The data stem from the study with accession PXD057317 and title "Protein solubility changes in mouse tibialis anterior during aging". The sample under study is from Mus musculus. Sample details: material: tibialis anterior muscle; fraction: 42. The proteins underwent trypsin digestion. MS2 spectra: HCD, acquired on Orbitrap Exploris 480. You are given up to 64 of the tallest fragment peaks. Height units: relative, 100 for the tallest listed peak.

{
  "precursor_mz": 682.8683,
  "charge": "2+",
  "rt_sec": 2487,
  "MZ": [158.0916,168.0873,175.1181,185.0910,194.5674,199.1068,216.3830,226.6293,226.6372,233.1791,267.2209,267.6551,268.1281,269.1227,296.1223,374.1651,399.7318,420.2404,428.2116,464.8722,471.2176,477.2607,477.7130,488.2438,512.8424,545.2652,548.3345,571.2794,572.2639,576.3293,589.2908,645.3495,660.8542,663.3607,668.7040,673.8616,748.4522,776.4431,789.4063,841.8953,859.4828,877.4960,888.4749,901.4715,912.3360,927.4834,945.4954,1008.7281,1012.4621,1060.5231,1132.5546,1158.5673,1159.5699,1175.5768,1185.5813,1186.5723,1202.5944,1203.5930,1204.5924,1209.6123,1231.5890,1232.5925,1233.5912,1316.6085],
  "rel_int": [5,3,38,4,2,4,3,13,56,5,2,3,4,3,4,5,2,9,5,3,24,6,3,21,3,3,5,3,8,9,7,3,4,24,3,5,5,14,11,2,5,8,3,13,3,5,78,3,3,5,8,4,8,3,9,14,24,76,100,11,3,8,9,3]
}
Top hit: (tmtpro)-DGVSITPSER
Est. probability: 99%
PTMs: a TMTpro tag on the N-terminus
Theoretical neutral mass: 1363.7268 Da
Error: -3.5 ppm
Intensity explained: 42%
Cleavages seen: 7 of 9
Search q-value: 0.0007
Species: Mus musculus
Observed mass: 1363.722 Da
Peak assignments: 158.0916 y(1)-NH3; 175.1181 y(1); 185.0910 internal PS; 199.1068 internal TP; 374.1651 y(3)-NH3; 420.2404 b(1); 471.2176 y(4)-NH3; 477.2607 b(2); 488.2438 y(4); 548.3345 a(3); 571.2794 y(5)-H2O; 572.2639 y(5)-NH3; 576.3293 b(3); 589.2908 y(5); 645.3495 b(4)-H2O; 663.3607 b(4); 673.8616 prec-H2O²⁺; 748.4522 a(5); 776.4431 b(5); 789.4063 y(7); 859.4828 b(6)-H2O; 877.4960 b(6); 888.4749 y(8); 927.4834 y(9)-H2O; 945.4954 y(9)